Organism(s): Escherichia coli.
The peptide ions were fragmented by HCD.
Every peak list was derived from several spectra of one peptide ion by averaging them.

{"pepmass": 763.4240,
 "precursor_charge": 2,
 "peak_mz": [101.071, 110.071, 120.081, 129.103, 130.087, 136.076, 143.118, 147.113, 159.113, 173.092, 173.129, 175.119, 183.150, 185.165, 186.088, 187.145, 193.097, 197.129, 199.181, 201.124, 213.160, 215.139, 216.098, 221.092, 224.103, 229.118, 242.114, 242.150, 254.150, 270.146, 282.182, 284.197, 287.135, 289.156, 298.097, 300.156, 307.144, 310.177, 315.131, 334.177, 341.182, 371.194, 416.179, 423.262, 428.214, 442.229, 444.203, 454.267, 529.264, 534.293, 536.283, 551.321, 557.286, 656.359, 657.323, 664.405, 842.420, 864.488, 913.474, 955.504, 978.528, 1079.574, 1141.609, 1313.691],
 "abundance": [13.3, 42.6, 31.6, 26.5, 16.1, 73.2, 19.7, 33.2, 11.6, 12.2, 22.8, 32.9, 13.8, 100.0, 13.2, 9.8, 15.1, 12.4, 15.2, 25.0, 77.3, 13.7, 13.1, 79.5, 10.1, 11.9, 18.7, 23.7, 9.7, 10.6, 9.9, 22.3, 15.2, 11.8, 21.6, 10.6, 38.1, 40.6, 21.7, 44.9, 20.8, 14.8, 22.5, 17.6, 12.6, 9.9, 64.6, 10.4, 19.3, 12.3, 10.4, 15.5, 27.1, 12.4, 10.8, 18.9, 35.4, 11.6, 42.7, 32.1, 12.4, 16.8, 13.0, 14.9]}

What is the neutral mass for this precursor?
Using (m/z − 1.00728) × 2, the mass is 1524.833 Da.

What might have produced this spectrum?
IVATSVLGEVLHC[Carbamidomethyl]K (very strong, 99%)

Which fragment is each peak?
110.071: Imm-H; 129.103: y1-H2O; 130.087: y1-NH3; 147.113: y1; 185.165: a2; 213.160: b2; 284.197: b3; 300.156: int(LGE); 307.144: y2; 444.203: y3; 454.267: b5-H2O; 557.286: y4; 656.359: y5; 842.420: y7; 955.504: y8; 1141.609: y10; 1313.691: y12

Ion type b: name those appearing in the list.
b2 and b3.